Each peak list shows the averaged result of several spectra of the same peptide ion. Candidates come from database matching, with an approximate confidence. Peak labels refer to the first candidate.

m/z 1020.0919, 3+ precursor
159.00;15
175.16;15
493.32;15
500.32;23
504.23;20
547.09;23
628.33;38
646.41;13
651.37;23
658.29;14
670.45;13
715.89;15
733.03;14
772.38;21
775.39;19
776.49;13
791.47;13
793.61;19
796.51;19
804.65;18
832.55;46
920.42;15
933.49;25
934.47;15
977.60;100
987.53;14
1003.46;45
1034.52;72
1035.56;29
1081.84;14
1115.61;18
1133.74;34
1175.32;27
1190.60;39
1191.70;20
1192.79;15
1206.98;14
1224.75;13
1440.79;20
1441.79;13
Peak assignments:
* 175.16 = y1
* 500.32 = y4
* 628.33 = y6
* 775.39 = y7
* 832.55 = y8
* 933.49 = y9
* 1034.52 = y10
* 1190.60 = y12
* 1440.79 = y14
* 646.41 = b6
* 1115.61 = y11-H2O
* 920.42 = b9-NH3
* 1133.74 = y22(2+) or y11
* 1206.98 = y23(2+) or b23-H2O(2+)
* 934.47 = y9 M+1
* 1035.56 = y10 M+1
* 1191.70 = y12 M+1
* 1441.79 = y14 M+1
Peptide: ASSDWVM[Oxidation]GSM[Oxidation]M[Oxidation]NGTDSYGVTTGFGATSHR
Match confidence: 0.99
Modified residues: oxidation on M7, oxidation on M10 and oxidation on M11
Elemental formula: C125H188N36O48S3
Monoisotopic mass: 3057.2539 Da
Intensity explained: 49%
Bond coverage: 10 of 28

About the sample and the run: Sample: Zea mays. How were the ions fragmented? By HCD. Fragments were measured at unit resolution, so match them within 0.5 m/z.